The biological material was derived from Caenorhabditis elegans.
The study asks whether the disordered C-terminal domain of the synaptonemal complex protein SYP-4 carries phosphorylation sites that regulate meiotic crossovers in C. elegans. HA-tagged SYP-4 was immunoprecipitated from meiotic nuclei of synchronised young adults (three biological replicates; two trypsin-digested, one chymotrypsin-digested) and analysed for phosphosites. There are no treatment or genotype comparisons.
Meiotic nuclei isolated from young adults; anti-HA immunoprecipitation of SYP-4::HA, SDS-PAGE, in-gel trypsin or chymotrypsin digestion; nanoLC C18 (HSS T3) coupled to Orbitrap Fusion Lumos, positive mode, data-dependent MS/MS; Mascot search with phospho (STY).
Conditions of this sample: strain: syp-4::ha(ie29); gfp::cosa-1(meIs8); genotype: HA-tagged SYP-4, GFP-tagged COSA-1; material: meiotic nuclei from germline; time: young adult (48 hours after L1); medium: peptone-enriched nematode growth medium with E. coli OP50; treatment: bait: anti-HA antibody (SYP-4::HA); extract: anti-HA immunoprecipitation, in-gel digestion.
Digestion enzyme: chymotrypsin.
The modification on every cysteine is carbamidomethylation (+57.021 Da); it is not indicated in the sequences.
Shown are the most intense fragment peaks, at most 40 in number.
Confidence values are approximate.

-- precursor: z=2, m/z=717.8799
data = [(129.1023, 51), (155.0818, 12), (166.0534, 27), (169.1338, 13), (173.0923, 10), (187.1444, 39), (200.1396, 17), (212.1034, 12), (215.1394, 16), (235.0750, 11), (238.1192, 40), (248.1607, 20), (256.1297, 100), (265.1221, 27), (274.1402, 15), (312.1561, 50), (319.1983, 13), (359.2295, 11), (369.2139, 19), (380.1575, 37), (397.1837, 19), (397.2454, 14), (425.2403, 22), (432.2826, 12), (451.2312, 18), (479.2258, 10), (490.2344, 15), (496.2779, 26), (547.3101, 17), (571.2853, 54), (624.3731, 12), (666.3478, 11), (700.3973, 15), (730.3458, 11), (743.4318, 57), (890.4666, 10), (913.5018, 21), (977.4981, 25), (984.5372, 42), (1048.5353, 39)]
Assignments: 248.1607 y2, 319.1983 y3, 432.2826 y4, 547.3101 y5, 743.4318 y7, 890.4666 y8, 977.4981 y9, 1048.5353 y10, 173.0923 b2, 274.1402 b3, 913.5018 y9-CH4SO, 984.5372 y10-CH4SO, 155.0818 b2-H2O, 256.1297 b3-H2O, 369.2139 b4-H2O, 312.1561 internal PVD, 425.2403 internal PVDI, 496.2779 internal PVDIA, 624.3731 internal PVDIAK
Best candidate: ATTIASM[Oxidation]PVDIAKT 99%
Modifications: oxidation on M7; Share of listed intensity explained: 53%; Source protein: Mitochondrial 2-oxoglutarate/malate carrier protein (misc-1, P90992); Location: 218-231; Precursor neutral mass: 1433.745 Da; Termini: one end was not made by the enzyme